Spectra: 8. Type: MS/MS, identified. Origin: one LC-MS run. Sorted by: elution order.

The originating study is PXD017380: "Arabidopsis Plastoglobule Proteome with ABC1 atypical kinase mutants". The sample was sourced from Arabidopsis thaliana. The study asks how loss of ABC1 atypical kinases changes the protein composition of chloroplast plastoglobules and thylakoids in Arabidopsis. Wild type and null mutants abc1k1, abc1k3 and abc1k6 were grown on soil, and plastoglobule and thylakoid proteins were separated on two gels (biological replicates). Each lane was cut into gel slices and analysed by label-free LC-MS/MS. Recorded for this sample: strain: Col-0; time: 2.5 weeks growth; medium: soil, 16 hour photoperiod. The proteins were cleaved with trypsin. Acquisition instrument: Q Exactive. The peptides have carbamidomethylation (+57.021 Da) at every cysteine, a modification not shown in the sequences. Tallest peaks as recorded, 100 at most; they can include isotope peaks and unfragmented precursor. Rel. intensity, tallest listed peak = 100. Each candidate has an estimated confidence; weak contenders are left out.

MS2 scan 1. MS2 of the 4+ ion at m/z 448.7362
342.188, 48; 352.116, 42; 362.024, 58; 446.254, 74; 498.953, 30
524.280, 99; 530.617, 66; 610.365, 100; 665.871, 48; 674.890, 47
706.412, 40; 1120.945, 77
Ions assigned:
| m/z | ion |
|---|---|
| 446.254 | y4 |
| 706.412 | y6 +FI |
| 610.365 | y11^2 |
| 674.890 | y12^2 +E |
| 665.871 | y12-H2O^2 |
Shortlist:
1. GEEQEAGKKEFIEAVK, 0.90
Error: +5.9 ppm
Bond coverage: 4 of 15
Order not shown by the fragments: G1-Q4, A6-E10, F11-I12, E13-K16

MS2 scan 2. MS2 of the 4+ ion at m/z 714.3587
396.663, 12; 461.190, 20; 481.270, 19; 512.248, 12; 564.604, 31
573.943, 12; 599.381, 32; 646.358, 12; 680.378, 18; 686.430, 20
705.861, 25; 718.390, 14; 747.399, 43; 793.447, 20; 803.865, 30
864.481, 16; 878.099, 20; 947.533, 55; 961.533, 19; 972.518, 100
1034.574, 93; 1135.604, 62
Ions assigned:
| m/z | ion |
|---|---|
| 599.381 | y5 |
| 686.430 | y6 +S |
| 947.533 | y9 +GGF |
| 1034.574 | y10 +S |
| 1135.604 | y11 +T |
| 396.663 | b7^2 |
| 461.190 | b8^2 +E |
| 803.865 | b15^2 |
| 573.943 | b16^3 +I |
| 680.378 | y13-H2O^2 |
Shortlist:
1. SHSEVHDESGNKIGEITSGGFSPNLKK, 0.90
Error: +5.7 ppm
Bond coverage: 8 of 26
Order not shown by the fragments: S1-D7, S9-E15, G19-F21, P23-K27

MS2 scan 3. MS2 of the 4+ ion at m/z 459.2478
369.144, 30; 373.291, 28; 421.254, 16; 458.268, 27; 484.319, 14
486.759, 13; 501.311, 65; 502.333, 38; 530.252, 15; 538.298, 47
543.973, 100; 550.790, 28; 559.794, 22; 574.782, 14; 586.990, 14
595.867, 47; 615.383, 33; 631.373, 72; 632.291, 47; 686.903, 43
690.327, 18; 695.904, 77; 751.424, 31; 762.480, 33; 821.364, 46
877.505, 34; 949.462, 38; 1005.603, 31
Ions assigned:
| m/z | ion |
|---|---|
| 502.333 | y4 |
| 762.480 | y6 +FI |
| 877.505 | y7 +D |
| 1005.603 | y8 +K |
| 595.867 | y10^2 +GK |
| 631.373 | y11^2 +A |
| 421.254 | y11^3 |
| 695.904 | y12^2 +E |
| 484.319 | y4-H2O |
| 686.903 | y12-H2O^2 |
| 751.424 | y13-NH3^2 |
Shortlist:
1. GEEQEAGKKDFIEILK, 0.90
Error: +5.5 ppm
Bond coverage: 7 of 15
Order not shown by the fragments: G1-Q4, G7-K8, F11-I12, E13-K16

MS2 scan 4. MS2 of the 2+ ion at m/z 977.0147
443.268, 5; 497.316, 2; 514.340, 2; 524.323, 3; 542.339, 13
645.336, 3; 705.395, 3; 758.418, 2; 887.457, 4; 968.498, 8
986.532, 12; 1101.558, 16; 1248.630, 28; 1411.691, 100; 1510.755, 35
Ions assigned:
| m/z | ion |
|---|---|
| 645.336 | y7 |
| 758.418 | y8 +I |
| 887.457 | y9 +E |
| 986.532 | y10 +V |
| 1101.558 | y11 +D |
| 1248.630 | y12 +F |
| 1411.691 | y13 +Y |
| 1510.755 | y14 +V |
| 443.268 | b4 |
| 542.339 | b5 +V |
| 705.395 | b6 +Y |
| 524.323 | b5-H2O |
| 514.340 | a5 |
| 968.498 | prec-NH3^2 |
Shortlist:
1. VTNKVYFDVEIGGEVAGR, 0.90
Error: +7.4 ppm
Bond coverage: 8 of 17
Order not shown by the fragments: V1-K4, G12-R18

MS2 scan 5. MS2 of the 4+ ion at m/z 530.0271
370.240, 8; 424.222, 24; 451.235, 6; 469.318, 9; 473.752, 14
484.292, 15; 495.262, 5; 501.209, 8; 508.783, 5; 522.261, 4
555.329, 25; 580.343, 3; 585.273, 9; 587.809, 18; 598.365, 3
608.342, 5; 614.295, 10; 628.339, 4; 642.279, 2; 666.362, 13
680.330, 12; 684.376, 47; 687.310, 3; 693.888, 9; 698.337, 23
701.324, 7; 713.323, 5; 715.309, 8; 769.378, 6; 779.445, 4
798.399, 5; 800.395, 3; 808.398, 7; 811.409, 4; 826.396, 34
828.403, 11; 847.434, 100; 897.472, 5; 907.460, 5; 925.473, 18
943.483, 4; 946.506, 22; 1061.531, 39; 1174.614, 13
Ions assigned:
| m/z | ion |
|---|---|
| 484.292 | y4 |
| 555.329 | y5 +A |
| 684.376 | y6 +E |
| 847.434 | y7 +Y |
| 424.222 | y7^2 |
| 946.506 | y8 +V |
| 473.752 | y8^2 |
| 1061.531 | y9 +D |
| 1174.614 | y10 +L |
| 587.809 | y10^2 |
| 943.483 | b9 |
| 666.362 | y6-H2O |
| 522.261 | y9-H2O^2 |
| 628.339 | y11-H2O^2 |
| 698.337 | b6-H2O |
| 769.378 | b7-H2O |
| 826.396 | b8-H2O |
| 925.473 | b9-H2O |
| 808.398 | b15-H2O^2 |
| 451.235 | int(EAHL) |
| 501.209 | int(YEAH) |
Shortlist:
1. ESEEKLAGVLDVYEAHLSK, 0.90
Error: +4.9 ppm
Bond coverage: 7 of 18
Order not shown by the fragments: E1-V9, H16-K19

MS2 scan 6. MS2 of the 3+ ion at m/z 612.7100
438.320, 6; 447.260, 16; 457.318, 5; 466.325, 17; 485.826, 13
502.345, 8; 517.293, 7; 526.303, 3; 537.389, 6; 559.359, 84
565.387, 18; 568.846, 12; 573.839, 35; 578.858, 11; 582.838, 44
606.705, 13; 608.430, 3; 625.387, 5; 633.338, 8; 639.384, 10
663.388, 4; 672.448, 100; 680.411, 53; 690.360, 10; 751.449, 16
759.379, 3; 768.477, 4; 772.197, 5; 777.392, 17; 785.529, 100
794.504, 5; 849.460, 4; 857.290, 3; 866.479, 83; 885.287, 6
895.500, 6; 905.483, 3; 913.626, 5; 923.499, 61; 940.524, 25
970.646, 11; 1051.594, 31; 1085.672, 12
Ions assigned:
| m/z | ion |
|---|---|
| 559.359 | y5 |
| 672.448 | y6 +I |
| 785.529 | y7 +L |
| 913.626 | y8 +K |
| 457.318 | y8^2 |
| 970.646 | y9 +G |
| 485.826 | y9^2 |
| 1085.672 | y10 +D |
| 578.858 | y11^2 +A |
| 565.387 | b5 |
| 680.411 | b6 +D |
| 751.449 | b7 +A |
| 866.479 | b8 +D |
| 923.499 | b9 +G |
| 1051.594 | b10 +K |
| 526.303 | b10^2 |
| 582.838 | b11^2 +L |
| 639.384 | b12^2 +I |
| 663.388 | b6-NH3 |
| 849.460 | b8-NH3 |
| 905.483 | b9-H2O |
| 517.293 | b10-H2O^2 |
| 573.839 | b11-H2O^2 |
| 537.389 | a5 |
| 895.500 | a9 |
| 606.705 | prec-H2O^3 |
Shortlist:
1. RLPVVDADGKLIGILTR, 0.99
Error: +4.8 ppm
Bond coverage: 8 of 16
Order not shown by the fragments: R1-V5, G13-R17

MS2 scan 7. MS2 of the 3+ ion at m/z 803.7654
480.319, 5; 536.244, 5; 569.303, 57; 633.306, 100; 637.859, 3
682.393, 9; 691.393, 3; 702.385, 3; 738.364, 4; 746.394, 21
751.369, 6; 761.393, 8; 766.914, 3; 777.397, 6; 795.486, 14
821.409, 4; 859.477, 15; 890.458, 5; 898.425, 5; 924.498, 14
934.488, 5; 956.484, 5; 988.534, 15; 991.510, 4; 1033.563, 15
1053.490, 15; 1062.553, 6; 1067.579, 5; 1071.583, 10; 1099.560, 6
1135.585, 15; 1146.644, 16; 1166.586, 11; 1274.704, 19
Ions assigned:
| m/z | ion |
|---|---|
| 633.306 | y5 |
| 746.394 | y6 +I |
| 859.477 | y7 +L |
| 1135.585 | y9 +FE |
| 956.484 | y15^2 |
| 1033.563 | b9 |
| 1146.644 | b10 +L |
| 1274.704 | b11 +Q |
| 637.859 | b11^2 |
| 569.303 | y5-CH4SO |
| 682.393 | y6-CH4SO |
| 1071.583 | y9-CH4SO |
| 480.319 | b5-H2O |
| 702.385 | b12-H2O^2 |
| 766.914 | b13-H2O^2 |
Shortlist:
1. VLATLYEKDLQFELIPVDM(+15.99)R, 0.90
Error: +3.4 ppm
Bond coverage: 7 of 19
Order not shown by the fragments: V1-L5, Y6-D9, F12-E13, P16-R20

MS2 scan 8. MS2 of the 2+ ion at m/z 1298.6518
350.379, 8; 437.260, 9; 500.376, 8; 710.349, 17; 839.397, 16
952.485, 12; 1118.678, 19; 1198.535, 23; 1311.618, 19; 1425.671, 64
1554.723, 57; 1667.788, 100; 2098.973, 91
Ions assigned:
| m/z | ion |
|---|---|
| 437.260 | y3 +YVR |
| 710.349 | y6 +GSE |
| 839.397 | y7 +E |
| 952.485 | y8 +I |
| 1198.535 | y10 +DM |
| 1311.618 | y11 +L |
| 1425.671 | y12 +N |
| 1554.723 | y13 +E |
| 1667.788 | y14 +L |
| 2098.973 | y18 |
Shortlist:
1. ILTGLTDSQLENLDMIEGSEYVR, 0.90
Error: +5.9 ppm
Bond coverage: 10 of 22
Order not shown by the fragments: I1-L5, T6-Q9, D14-M15, G18-E20, Y21-R23